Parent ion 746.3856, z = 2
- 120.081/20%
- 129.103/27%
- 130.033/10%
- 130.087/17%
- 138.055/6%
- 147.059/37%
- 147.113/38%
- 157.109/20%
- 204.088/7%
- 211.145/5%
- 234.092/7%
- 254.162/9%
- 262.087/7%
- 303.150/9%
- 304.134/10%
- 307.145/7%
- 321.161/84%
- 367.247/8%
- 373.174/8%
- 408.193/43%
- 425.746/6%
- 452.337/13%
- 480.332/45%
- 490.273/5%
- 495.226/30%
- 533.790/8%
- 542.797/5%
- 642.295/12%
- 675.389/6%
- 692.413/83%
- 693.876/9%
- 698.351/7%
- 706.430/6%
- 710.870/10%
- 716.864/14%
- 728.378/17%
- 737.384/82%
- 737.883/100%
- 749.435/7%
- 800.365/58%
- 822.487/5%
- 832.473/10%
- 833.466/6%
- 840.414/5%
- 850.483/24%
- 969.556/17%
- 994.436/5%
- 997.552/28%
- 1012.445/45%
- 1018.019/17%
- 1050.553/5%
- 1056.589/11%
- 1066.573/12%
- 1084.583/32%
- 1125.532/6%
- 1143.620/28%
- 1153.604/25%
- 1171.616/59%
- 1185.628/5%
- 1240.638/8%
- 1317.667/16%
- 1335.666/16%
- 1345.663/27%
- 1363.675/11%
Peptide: RPLLPDGTFSSC(+71.04)K [probable, 90%]
PTMs: propionamide on C12
Molecular formula: C65H106N18O20S
Mass error: +1.0 ppm
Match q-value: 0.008
Protein's organism: Homo sapiens
Residues the ladder does not order: P5-D6
Annotated peaks:
  120.081 F immonium
  129.103 y1-H2O
  130.087 y1-NH3
  147.113 y1
  211.145 int PL
  234.092 int SC(+71.04)-CO
  254.162 b2
  262.087 int SC(+71.04)
  303.150 y2-H2O
  304.134 y2-NH3
  321.161 y2
  367.247 b3
  408.193 y3
  425.746 b8 2+
  452.337 a4
  480.332 b4
  490.273 b9-H2O 2+
  495.226 y4
  533.790 b10-H2O 2+
  542.797 b10 2+
  642.295 y5
  675.389 b6-NH3
  692.413 b6
  737.384 p-H2O 2+
  737.883 p-NH3 2+
  749.435 b7
  800.365 y7
  822.487 a8
  832.473 b8-H2O
  850.483 b8
  969.556 a9
  994.436 y9-H2O
  997.552 b9
  1012.445 y9
  1056.589 a10
  1066.573 b10-H2O
  1084.583 b10
  1125.532 y10
  1143.620 a11
  1153.604 b11-H2O
  1171.616 b11
  1317.667 y12-H2O
  1335.666 y12
  1345.663 b12

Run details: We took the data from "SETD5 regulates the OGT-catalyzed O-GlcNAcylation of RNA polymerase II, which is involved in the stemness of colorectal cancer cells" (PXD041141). The sample under study is from Homo sapiens. The study asks how SETD5 drives stemness of colorectal cancer cells and whether it mediates OGT-catalyzed O-GlcNAcylation of RNA polymerase II. For mass spectrometry, Flag-tagged SETD5 was expressed in HEK293T cells together with OGT under OGA inhibitor (Thiamet-G) treatment, immunoprecipitated, and gel-digested to map its O-GlcNAcylation sites. Proteins were digested with trypsin. Precursors were fragmented using HCD; instrument: Orbitrap Fusion Lumos.